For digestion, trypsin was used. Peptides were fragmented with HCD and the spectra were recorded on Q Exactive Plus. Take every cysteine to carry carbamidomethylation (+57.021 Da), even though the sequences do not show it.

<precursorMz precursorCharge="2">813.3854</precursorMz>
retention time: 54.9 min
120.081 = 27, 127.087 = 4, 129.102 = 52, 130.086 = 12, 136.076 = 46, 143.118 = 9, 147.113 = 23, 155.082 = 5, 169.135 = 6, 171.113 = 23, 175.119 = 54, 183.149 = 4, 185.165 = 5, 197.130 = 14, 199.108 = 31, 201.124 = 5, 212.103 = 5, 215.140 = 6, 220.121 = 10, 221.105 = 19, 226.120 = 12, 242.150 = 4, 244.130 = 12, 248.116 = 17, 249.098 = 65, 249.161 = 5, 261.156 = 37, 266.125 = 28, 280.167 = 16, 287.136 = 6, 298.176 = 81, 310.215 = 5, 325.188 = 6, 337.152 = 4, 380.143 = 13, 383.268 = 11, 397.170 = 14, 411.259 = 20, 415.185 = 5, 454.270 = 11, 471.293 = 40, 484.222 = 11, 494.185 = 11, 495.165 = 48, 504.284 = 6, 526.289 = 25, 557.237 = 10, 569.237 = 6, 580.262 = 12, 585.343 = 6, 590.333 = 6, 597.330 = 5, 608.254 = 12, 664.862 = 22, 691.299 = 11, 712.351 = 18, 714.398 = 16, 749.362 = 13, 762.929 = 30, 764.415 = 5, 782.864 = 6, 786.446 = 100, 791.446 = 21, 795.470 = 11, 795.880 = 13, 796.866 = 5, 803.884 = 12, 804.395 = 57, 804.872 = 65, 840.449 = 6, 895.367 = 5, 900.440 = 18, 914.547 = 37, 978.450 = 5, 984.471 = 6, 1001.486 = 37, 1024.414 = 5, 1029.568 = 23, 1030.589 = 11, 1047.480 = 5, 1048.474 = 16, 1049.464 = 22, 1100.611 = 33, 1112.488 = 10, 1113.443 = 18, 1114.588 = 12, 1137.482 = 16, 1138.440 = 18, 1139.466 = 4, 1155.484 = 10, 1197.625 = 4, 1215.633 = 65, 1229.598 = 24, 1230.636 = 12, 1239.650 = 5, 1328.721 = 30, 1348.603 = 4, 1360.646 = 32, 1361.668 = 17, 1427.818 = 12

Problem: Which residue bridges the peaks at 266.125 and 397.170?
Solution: The gap amounts to 131.045; the matching residue is methionine (M) at residue mass 131.040.

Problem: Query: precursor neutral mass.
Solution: The neutral mass is 1624.756 Da, from (m/z − 1.00728) × 2.

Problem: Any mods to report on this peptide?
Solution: No.

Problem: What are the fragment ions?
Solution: 147.113 [y1 +K], 261.156 [y2 +N], 471.293 [y4 +PL], 585.343 [y5 +N], 900.440 [y8 +GEE], 1001.486 [y9 +T], 1114.588 [y10 +I], 1229.598 [y11 +D], 1360.646 [y12 +M], 749.362 [y13++ +H], 266.125 [b2 +QH], 397.170 [b3 +M], 1155.484 [b10], 129.102 [y1-H2O], 130.086 [y1-NH3], 244.130 [y2-NH3], 454.270 [y4-NH3], 984.471 [y9-NH3], 248.116 [b2-H2O], 249.098 [b2-NH3], 380.143 [b3-NH3], 494.185 [b4-H2O], 495.165 [b4-NH3], 608.254 [b5-NH3], 895.367 [b8-NH3], 1024.414 [b9-NH3], 1137.482 [b10-H2O], 1138.440 [b10-NH3], 569.237 [b10-H2O++], 1348.603 [b12-NH3], 804.872 [precursor-NH3++], 325.188 [NPL internal]

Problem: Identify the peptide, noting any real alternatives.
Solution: QHMDITGEENPLNK
How sure: 99%
Probably co-isolated: TPVIDADKPVSSQLR, 2+, precursor 813.45. Ions: 175.119 [y1], 199.108 [b2], 298.176 [b3], 411.259 [b4], 526.289 [b5], 712.351 [b7], 786.446 [y7], 840.449 [b8], 914.547 [y8], 1029.568 [y9], 1100.611 [y10], 1215.633 [y11], 1328.721 [y12]